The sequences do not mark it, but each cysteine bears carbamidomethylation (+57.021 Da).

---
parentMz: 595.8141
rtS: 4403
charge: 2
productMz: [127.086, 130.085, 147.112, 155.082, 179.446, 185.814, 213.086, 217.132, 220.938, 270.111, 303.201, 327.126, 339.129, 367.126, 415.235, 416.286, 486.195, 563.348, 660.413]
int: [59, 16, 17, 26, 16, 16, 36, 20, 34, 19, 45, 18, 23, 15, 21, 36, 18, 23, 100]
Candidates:
  GPDNFPFLGVK (prob. 0.99)
Molecular formula: C57H83N13O15; Theoretical neutral mass: 1189.6132 Da; Explained intensity: 77%; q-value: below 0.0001; Protein match: NADP-dependent glyceraldehyde-3-phosphate dehydrogenase (gapN, A0A0H2ZNN4); Location: 437-447; Organism: Streptococcus pneumoniae; Measured neutral mass: 1189.614 Da
Assignments: 127.086 a2, 130.085 y1-NH3, 147.112 y1, 155.082 b2, 213.086 int. PD, 270.111 b3, 303.201 y3, 327.126 int. PDN, 367.126 b4-NH3, 415.235 int. PFLG, 416.286 y4, 563.348 y5, 660.413 y6

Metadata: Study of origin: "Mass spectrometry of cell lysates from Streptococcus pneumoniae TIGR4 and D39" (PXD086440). Species in the dataset: Streptococcus pneumoniae TIGR4 and Streptococcus pneumoniae D39. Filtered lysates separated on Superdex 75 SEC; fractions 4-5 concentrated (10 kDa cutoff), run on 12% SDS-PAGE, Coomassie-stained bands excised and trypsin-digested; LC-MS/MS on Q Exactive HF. Enzyme used for proteolysis: trypsin. For these measurements the instrument was Q Exactive HF.